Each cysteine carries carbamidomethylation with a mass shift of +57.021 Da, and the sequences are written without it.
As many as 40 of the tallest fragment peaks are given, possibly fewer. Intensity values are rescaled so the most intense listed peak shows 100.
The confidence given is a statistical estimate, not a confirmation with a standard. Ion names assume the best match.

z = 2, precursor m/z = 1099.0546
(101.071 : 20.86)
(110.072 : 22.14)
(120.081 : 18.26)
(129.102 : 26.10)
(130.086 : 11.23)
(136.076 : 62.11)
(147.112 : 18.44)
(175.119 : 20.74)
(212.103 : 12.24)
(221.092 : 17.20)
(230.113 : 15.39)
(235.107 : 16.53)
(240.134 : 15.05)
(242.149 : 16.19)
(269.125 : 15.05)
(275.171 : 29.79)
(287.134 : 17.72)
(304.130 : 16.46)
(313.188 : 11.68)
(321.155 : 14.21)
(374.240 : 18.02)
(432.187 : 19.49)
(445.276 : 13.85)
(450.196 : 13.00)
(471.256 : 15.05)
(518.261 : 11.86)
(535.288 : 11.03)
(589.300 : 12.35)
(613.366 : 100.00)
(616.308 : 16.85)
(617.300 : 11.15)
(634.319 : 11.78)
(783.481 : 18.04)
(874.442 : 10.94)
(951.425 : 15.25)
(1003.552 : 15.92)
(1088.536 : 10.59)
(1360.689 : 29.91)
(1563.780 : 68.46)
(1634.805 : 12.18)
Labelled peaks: 147.112 (y1+); 275.171 (y3+); 374.240 (y4+); 445.276 (y5+); 613.366 (y7+); 783.481 (y9+); 1003.552 (y11+); 1563.780 (y17+); 1634.805 (y18+); 874.442 (y19++); 221.092 (b2+); 450.196 (b4+); 634.319 (b6+); 129.102 (y1-H2O+); 130.086 (y1-NH3+); 304.130 (b3-H2O+); 432.187 (b4-H2O+); 616.308 (b6-H2O+); 617.300 (b6-NH3+); 212.103 (internal-TQ-H2O); 230.113 (internal-TQ); 240.134 (internal-PAA); 242.149 (internal-QL); 269.125 (internal-GTQ-H2O); 287.134 (internal-GTQ); 313.188 (internal-QLA); 101.071 (imm Q); 136.076 (imm Y)
Best hit: YGTQLAPTSGSMGYGLPAAVGAK (confidence 0.99)
Calculated mass: 2196.0885 Da | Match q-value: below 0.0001 | Protein: Thiamine pyrophosphate enzyme, N-terminal TPP binding domain protein (L490_1198, A0ABR4RBB1) | Position in protein: 411-433 | Measured neutral mass: 2196.095 Da | Stretches of unproven order: Y1-G2, T3-Q4, P7-M12, G13-Y14, G15-L16, P17-A18, G21-A22

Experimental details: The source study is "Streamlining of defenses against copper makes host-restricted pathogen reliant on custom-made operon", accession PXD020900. The sample was prepared from Bordetella bronchiseptica. Conditions of this sample: material: cells; medium: Stainer-Scholte medium. Protease for the digest: trypsin. The mass spectrometer used for acquisition was Q Exactive.